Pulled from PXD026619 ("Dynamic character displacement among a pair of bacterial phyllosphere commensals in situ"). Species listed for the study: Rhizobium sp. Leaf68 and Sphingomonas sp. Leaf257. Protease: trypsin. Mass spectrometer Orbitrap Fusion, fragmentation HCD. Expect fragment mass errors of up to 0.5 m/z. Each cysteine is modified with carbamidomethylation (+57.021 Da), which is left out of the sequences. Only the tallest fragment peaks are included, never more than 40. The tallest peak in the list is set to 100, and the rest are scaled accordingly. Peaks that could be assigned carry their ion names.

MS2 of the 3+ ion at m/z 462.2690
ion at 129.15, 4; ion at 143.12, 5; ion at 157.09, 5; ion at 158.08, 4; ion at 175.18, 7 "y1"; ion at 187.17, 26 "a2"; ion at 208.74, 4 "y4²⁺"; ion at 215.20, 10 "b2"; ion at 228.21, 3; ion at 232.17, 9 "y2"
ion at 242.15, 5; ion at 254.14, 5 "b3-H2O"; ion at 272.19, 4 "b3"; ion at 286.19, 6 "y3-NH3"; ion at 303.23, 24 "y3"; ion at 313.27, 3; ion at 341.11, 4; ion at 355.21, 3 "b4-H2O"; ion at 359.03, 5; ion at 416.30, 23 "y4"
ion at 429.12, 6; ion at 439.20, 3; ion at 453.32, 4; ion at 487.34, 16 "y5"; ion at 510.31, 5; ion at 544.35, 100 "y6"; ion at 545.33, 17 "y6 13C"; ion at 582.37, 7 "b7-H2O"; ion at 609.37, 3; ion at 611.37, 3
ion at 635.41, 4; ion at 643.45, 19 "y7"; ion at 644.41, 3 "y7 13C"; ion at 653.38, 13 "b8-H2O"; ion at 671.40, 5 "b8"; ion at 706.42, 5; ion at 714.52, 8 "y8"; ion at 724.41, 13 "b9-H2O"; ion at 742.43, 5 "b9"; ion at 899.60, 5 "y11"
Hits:
1) TLGTLGGAAVGALAGR [almost certain, 99%]
Modifications: none | Elemental formula: C59H105N19O19 | Measured neutral mass: 1383.785 Da | Order taken from the database: T1-L2, T4-L5, G6-A8